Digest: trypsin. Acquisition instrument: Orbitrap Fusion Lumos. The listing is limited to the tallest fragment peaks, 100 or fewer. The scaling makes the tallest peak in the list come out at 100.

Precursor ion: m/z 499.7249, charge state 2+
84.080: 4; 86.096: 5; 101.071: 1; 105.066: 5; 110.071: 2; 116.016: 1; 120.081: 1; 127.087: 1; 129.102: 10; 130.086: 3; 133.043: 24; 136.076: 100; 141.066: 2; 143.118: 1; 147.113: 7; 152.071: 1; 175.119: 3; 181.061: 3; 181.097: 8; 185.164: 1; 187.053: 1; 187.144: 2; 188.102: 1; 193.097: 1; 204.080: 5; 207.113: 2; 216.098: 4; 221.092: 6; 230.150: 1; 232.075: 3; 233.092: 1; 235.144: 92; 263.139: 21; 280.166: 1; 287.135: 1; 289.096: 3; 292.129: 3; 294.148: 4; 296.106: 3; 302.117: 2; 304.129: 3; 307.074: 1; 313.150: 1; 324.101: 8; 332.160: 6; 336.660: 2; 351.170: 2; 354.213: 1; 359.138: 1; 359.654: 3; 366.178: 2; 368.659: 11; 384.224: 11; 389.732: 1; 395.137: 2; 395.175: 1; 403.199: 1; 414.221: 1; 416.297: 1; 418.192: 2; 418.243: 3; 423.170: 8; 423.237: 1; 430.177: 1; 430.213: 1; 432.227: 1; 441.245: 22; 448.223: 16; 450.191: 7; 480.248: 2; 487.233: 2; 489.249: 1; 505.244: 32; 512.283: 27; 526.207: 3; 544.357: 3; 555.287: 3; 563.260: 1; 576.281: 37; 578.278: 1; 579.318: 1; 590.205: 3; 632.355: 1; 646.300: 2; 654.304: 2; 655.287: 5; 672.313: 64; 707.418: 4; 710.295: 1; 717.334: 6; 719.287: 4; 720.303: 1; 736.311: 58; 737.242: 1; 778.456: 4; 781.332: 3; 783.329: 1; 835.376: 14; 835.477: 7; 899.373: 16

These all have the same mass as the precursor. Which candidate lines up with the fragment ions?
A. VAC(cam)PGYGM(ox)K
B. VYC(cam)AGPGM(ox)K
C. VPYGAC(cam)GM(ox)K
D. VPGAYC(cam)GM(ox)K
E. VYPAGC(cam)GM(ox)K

Option B: VYC(cam)AGPGM(ox)K.

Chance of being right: 99%
Peak assignments: y1 at 147.113; y2 at 294.148; y3 at 351.170; y4 at 448.223; y5 at 505.244; y6 at 576.281; y7 at 736.311; y7 2+ at 368.659; y8 at 899.373; y8 2+ at 450.191; b2 at 263.139; b3 at 423.170; y1-H2O at 129.102; y1-NH3 at 130.086; y2-CH4SO at 230.150; y4-CH4SO at 384.224; y4-H2O at 430.213; y5-CH4SO at 441.245; y6-CH4SO at 512.283; y7-CH4SO at 672.313; y7-NH3 at 719.287; y7-CH4SO 2+ at 336.660; y8-CH4SO at 835.376; y8-CH4SO 2+ at 418.192; a2 at 235.144; a3 at 395.175; int C(cam)A-CO at 204.080; int C(cam)A at 232.075; int C(cam)AG at 289.096; int YC(cam)-CO at 296.106; int PGM(ox) at 302.117; int YC(cam) at 324.101; int GPGM(ox) at 359.138; int YC(cam)A at 395.137; imm. K-NH3 at 84.080; imm. C(cam) at 133.043; imm. Y at 136.076